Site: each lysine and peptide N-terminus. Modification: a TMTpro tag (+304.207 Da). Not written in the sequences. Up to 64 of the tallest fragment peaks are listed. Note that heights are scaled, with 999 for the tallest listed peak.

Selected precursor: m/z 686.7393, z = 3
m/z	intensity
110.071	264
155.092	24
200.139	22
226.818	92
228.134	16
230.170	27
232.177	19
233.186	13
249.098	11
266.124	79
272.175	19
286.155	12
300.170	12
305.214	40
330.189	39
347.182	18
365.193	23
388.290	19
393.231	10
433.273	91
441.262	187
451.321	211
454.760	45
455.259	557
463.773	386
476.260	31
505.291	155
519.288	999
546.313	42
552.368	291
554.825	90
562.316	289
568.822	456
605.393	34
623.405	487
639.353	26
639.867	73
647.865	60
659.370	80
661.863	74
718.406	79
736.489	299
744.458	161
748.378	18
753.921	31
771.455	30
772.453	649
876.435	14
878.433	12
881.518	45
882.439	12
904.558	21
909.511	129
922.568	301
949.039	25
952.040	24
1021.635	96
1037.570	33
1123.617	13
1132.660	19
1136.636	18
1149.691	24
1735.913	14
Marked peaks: 451.321: y1 | 552.368: y2 | 623.405: y3 | 736.489: y4 | 922.568: y5 | 1021.635: y6 | 1149.691: y7 | 433.273: b1 | 562.316: b2 | 659.370: b3 | 772.453: b4 | 909.511: b5 | 455.259: b5++ | 1037.570: b6 | 519.288: b6++ | 1136.636: b7 | 568.822: b7++ | 661.863: b8++ | 718.406: b9++ | 753.921: b10++ | 605.393: y3-H2O | 904.558: y5-H2O | 1132.660: y7-NH3 | 744.458: a4 | 881.518: a5 | 200.139: int QV-CO | 228.134: int QV | 266.124: int HQ | 272.175: int WL-CO | 286.155: int VW | 300.170: int WL | 365.193: int HQV | 476.260: int PLHQ | 110.071: imm H | 305.214: intact tag
Likeliest peptide: QEPLHQVWLATK [99%]
Modified residues: only the fixed ones | Elemental formula: C83[13C]14H154N20[15N]4O24 | Theoretical neutral mass: 2057.1919 Da | Share of listed intensity explained: 80% | Cleavages seen: 11 of 11 | Observed mass: 2057.196 Da

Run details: Digestion of the proteins employed trypsin. MS/MS acquired on Orbitrap Fusion Lumos.